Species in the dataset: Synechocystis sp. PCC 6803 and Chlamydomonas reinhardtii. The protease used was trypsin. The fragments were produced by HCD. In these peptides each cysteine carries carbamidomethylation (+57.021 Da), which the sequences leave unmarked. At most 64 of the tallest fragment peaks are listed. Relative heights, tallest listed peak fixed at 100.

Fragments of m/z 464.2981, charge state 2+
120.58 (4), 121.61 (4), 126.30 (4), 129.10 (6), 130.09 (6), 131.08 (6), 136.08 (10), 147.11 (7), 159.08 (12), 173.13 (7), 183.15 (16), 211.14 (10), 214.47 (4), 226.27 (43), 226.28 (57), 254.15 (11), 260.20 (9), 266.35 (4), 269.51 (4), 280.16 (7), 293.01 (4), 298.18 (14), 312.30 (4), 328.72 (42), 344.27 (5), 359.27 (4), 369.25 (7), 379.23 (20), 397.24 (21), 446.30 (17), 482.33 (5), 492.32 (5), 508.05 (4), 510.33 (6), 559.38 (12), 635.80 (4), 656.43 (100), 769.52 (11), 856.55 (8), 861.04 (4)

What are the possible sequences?
ASLPLSVLK, 0.99

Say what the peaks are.
y1 at 147.11, y2 at 260.20, y3 at 359.27, y4 at 446.30, y5 at 559.38, y6 at 656.43, y6++ at 328.72, y7 at 769.52, y8 at 856.55, b2 at 159.08, y1-H2O at 129.10, y1-NH3 at 130.09, b3-H2O at 254.15, a2 at 131.08, internal LP-CO at 183.15, internal LP at 211.14, internal SLP-H2O at 280.16, internal SLP at 298.18, internal PLSV at 397.24, internal PLSVL at 510.33

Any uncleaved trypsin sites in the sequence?
It has none.

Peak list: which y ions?
y1, y2, y3, y4, y5, y6, y7 and y8.

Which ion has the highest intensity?
The signal at m/z 656.43 is annotated y6: the last 6 residues (PLSVLK), charge 1+.

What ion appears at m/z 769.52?
The ion y7 gives the peak at m/z 769.52; it corresponds to the last 7 residues (LPLSVLK), charge 1+.